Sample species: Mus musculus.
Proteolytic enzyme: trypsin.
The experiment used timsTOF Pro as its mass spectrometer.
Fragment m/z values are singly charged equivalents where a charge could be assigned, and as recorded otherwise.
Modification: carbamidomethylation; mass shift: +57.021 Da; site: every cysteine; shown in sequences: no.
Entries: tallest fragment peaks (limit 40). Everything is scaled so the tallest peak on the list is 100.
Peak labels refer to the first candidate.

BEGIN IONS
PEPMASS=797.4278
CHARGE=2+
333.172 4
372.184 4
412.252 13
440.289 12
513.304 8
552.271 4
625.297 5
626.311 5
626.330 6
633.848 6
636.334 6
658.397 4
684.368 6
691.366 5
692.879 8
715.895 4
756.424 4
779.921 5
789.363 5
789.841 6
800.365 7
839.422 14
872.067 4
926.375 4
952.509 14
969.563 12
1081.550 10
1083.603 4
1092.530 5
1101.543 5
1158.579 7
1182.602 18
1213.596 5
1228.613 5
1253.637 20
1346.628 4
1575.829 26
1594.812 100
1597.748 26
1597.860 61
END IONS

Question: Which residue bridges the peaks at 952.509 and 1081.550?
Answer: Here the gap is 129.041, a match for glutamate (E) with its residue mass of 129.043.

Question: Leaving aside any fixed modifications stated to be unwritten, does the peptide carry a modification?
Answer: Reportable modification: yes; hydroxyisobutyrylation on K9.

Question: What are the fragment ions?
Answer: 412.25 [b_5], 513.30 [b_6], 625.30 [y_5], 839.42 [y_6], 952.51 [y_7], 969.56 [b_9], 1081.55 [y_8], 1083.60 [b_10], 1182.60 [y_9], 1253.64 [y_10]

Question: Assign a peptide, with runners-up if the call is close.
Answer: GAVIATELK[hydroxyisobutyryl]NNSYK [fairly high]

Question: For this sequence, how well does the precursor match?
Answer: Calc. m/z 797.4278, error 0.0 ppm.